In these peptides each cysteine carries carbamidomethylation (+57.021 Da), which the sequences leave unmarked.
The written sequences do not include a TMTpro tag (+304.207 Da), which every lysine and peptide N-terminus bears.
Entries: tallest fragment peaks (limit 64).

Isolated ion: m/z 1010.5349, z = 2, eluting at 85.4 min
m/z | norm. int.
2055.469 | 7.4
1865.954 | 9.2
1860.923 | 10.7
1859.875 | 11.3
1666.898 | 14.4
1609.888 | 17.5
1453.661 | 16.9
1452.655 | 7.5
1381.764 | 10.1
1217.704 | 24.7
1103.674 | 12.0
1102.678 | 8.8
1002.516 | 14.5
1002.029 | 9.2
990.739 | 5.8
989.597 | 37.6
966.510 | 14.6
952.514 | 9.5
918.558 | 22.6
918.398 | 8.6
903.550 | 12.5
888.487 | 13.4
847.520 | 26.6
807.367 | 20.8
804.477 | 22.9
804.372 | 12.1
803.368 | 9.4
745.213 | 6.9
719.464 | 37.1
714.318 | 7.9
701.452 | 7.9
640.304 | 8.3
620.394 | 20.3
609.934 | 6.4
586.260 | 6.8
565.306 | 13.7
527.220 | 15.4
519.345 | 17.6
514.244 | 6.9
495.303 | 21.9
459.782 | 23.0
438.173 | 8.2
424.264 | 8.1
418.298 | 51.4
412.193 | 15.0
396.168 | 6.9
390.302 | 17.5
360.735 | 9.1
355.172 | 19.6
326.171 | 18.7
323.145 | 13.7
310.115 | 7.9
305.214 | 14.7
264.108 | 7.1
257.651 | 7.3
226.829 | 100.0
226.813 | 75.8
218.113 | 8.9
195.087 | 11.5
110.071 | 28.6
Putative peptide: ITTVQAAIDYIN[Deamidated]GHQA (99%)
Modifications: deamidation on N12; Molecular formula: C83[13C]7H143N21[15N]2O29; Share of listed intensity explained: 44%; Bond coverage: 14 of 15; Precursor neutral mass: 2019.055 Da; Order taken from the database: Q15-A16
Peak assignments:
218.113 y2
355.172 y3
412.193 y4
527.220 y5
640.304 y6
803.368 y7
918.398 y8
418.298 b1
519.345 b2
620.394 b3
719.464 b4
847.520 b5
918.558 b6
989.597 b7
1102.678 b8
1217.704 b9
701.452 b4-H2O
390.302 a1
1002.029 precursor-NH3++
310.115 int. N[Deamidated]GH
323.145 int. GHQ
438.173 int. N[Deamidated]GHQ
110.071 imm(H)
305.214 tag ion
1103.674 b8 iso1

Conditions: Protein cleavage by trypsin. Source instrument: Orbitrap Fusion Lumos.